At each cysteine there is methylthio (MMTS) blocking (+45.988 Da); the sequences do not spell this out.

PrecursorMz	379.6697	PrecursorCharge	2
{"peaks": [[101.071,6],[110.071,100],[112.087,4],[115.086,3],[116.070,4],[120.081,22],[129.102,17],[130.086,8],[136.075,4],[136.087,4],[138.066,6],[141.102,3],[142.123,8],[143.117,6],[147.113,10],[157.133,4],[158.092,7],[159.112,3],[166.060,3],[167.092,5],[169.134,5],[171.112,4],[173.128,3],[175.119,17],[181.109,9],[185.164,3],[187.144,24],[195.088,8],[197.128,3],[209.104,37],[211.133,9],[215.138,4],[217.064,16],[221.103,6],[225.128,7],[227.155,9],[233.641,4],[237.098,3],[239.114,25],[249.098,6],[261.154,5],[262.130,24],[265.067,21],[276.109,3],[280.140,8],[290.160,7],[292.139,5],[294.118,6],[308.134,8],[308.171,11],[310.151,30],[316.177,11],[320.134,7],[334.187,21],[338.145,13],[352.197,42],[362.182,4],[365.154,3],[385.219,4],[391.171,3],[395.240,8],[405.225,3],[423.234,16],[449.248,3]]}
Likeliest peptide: LTHAAPC (medium, 80%)
Peak assignments: Imm-H 110.071, a2 187.144, b2-H2O 197.128, b2 215.138, y2 265.067, internal HAA 280.140, internal THA-H2O 292.139, internal THA 310.151, b3-H2O 334.187, b3 352.197, a4 395.240, b4-H2O 405.225, b4 423.234

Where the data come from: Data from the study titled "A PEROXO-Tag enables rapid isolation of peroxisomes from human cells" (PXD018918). Sampled organism(s): Homo sapiens. Experimental condition: strain: HEK293T; material: whole-cell lysate; extract: none (whole-cell digest); pool: Control-PEROXO and HA-PEROXO cells combined, high pH fractionated. Peptides were generated by digestion with trypsin. What were the spectra measured on? Q Exactive HF-X.